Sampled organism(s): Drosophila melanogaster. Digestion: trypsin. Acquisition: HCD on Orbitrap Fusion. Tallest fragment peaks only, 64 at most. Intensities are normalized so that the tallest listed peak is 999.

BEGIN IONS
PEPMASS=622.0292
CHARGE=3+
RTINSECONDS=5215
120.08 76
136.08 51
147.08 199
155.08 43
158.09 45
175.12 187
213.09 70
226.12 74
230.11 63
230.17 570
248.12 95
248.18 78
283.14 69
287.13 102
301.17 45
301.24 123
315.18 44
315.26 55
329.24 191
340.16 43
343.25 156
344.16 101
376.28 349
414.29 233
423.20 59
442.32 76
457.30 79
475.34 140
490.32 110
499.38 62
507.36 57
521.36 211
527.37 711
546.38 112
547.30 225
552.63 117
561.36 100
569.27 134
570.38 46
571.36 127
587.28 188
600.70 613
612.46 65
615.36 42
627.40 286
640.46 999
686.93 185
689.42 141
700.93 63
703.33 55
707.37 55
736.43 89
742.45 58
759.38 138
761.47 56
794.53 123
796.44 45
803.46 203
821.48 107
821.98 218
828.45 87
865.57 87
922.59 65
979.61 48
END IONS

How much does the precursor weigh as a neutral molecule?
1863.066 Da; that is (m/z − 1.00728) times 3.

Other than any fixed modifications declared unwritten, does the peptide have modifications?
Yes. Modification list: a TMT 6/10/11-plex tag on the N-terminus, a TMT 6/10/11-plex tag on K5 and oxidation on M9.

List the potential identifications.
[TMT6plex]-VLELK[TMT6plex]PDFM[Oxidation]AAR
Confidence: secure

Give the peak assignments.
- Imm-F, 120.08
- y1-NH3, 158.09
- y1, 175.12
- cleaved tag, 230.17
- a1, 301.24
- b1, 329.24
- b2, 442.32
- b5²⁺, 521.36
- y5-CH4SO, 547.30
- b3, 571.36
- prec-CH4SO³⁺, 600.70
- b7²⁺, 627.40
- b8²⁺, 700.93
- y7-CH4SO, 759.38